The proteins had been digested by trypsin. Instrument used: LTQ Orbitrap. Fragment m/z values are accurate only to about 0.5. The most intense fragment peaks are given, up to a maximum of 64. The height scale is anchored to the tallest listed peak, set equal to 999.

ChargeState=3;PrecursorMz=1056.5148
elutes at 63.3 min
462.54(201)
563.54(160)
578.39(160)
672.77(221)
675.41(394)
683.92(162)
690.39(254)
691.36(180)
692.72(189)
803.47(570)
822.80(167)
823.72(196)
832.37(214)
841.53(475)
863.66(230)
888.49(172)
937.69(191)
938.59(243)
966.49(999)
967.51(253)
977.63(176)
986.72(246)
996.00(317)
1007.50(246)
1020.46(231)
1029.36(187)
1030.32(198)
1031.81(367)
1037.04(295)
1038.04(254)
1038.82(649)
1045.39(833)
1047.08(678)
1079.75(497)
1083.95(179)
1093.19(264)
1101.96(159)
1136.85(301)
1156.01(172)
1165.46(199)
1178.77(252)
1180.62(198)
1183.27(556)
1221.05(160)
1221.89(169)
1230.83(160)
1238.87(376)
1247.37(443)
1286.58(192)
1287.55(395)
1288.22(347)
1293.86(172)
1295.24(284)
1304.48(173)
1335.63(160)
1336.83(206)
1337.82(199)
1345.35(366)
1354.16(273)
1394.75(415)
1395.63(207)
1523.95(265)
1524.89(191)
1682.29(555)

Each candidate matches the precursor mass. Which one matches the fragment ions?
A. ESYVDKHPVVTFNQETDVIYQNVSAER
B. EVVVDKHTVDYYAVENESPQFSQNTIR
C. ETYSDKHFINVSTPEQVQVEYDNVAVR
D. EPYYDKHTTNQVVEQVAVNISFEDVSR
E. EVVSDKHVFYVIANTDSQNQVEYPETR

Which one? A, ESYVDKHPVVTFNQETDVIYQNVSAER. Matched fragment ions of the b and y series: 19 for A, 3 for B, 5 for C, 3 for D and 1 for E.

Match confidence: 0.99
Identified fragments: y8 at 966.49 | b18++ at 1045.39 | y7 at 803.47 | b20++ at 1183.27 | y9 at 1079.75 | b7-H2O at 841.53 | b21++ at 1247.37 | y12 at 1394.75 | y22++ at 1287.55 | y6 at 675.41 | y23++ at 1345.35 | b22-H2O++ at 1295.24 | y8 iso1 at 967.51 | y10 at 1178.77 | b17-H2O++ at 986.72 | y17++ at 1007.50 | y12 iso1 at 1395.63 | b22++ at 1304.48 | b19++ at 1101.96